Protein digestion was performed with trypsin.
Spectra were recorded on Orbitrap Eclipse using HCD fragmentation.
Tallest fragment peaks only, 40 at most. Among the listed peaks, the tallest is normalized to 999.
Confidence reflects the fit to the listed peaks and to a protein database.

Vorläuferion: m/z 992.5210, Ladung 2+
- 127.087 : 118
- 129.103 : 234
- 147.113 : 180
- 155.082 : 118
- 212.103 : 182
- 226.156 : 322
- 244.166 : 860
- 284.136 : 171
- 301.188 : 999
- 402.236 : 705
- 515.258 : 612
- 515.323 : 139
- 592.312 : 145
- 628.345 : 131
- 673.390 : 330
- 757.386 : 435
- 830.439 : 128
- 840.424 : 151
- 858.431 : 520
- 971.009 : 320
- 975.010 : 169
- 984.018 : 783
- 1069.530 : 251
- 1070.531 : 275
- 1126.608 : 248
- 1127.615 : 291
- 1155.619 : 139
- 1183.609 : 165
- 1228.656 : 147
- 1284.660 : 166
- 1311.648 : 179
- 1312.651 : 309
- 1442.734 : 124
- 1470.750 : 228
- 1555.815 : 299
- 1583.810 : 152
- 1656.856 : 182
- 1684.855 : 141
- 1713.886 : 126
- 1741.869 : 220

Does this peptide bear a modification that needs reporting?
The answer is no.

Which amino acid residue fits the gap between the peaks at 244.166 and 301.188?
Between the peaks lies a gap of 57.022, matching glycine (G), for which the residue mass is 57.021.

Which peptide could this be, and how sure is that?
GSRVDIETPNLEGTLTGPK (near certain, 99%)

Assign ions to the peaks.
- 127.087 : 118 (internal-GP-CO)
- 129.103 : 234 (y1-H2O)
- 147.113 : 180 (y1)
- 155.082 : 118 (internal-GP)
- 212.103 : 182 (internal-PN)
- 226.156 : 322 (y2-H2O)
- 244.166 : 860 (y2)
- 284.136 : 171 (b3-NH3)
- 301.188 : 999 (y3)
- 402.236 : 705 (y4)
- 515.258 : 612 (b5)
- 515.323 : 139 (y5)
- 592.312 : 145 (n/a)
- 628.345 : 131 (b6)
- 673.390 : 330 (y7)
- 757.386 : 435 (b7)
- 830.439 : 128 (a8)
- 840.424 : 151 (b8-H2O)
- 858.431 : 520 (b8)
- 971.009 : 320 (n/a)
- 975.010 : 169 (n/a)
- 984.018 : 783 (p-NH3^2+)
- 1069.530 : 251 (b10)
- 1070.531 : 275 (b10 iso1)
- 1126.608 : 248 (y11)
- 1127.615 : 291 (y11 iso1)
- 1155.619 : 139 (n/a)
- 1183.609 : 165 (n/a)
- 1228.656 : 147 (n/a)
- 1284.660 : 166 (n/a)
- 1311.648 : 179 (b12)
- 1312.651 : 309 (n/a)
- 1442.734 : 124 (n/a)
- 1470.750 : 228 (n/a)
- 1555.815 : 299 (n/a)
- 1583.810 : 152 (n/a)
- 1656.856 : 182 (n/a)
- 1684.855 : 141 (n/a)
- 1713.886 : 126 (n/a)
- 1741.869 : 220 (n/a)

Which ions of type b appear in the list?
b5, b6, b7, b8, b10 and b12.

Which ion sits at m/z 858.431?
m/z 858.431 corresponds to b8, i.e. the first 8 residues (GSRVDIET), charge 1+.

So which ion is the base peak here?
m/z 301.188 is due to y3, that is, the last 3 residues (GPK), charge 1+.